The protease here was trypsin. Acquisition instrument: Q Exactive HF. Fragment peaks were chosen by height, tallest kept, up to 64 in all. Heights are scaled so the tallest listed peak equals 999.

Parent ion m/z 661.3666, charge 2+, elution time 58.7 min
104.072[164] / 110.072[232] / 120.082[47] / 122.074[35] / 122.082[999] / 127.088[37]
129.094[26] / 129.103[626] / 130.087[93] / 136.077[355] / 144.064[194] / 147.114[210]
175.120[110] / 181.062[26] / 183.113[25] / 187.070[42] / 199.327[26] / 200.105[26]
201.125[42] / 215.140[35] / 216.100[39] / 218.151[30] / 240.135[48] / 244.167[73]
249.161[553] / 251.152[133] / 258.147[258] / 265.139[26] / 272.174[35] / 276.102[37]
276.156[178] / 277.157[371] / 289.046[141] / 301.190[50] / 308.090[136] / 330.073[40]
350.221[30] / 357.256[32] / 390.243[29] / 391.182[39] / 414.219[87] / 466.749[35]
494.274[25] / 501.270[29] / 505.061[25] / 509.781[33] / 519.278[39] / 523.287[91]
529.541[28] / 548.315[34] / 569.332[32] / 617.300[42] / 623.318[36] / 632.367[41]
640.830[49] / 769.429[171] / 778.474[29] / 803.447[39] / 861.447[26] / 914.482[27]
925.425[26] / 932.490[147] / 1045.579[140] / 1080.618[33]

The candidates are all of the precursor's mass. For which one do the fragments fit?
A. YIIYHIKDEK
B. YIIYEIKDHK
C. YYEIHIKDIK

A. A count of matched b and y ions gives 13 for A, 8 for B and 1 for C.

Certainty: secure, 99%
Labelled peaks: 110.072 immonium H, 129.103 y1-H2O, 130.087 y1-NH3, 136.077 immonium Y, 147.114 y1, 249.161 a2, 251.152 internal HI, 258.147 y2-H2O, 276.156 y2, 277.157 b2, 390.243 b3, 391.182 y3, 414.219 internal IYH, 466.749 y7²⁺, 494.274 internal HIKD, 501.270 y4-H2O, 519.278 y4, 523.287 y8²⁺, 632.367 y5, 769.429 y6, 803.447 b6, 914.482 y7-H2O, 932.490 y7, 1045.579 y8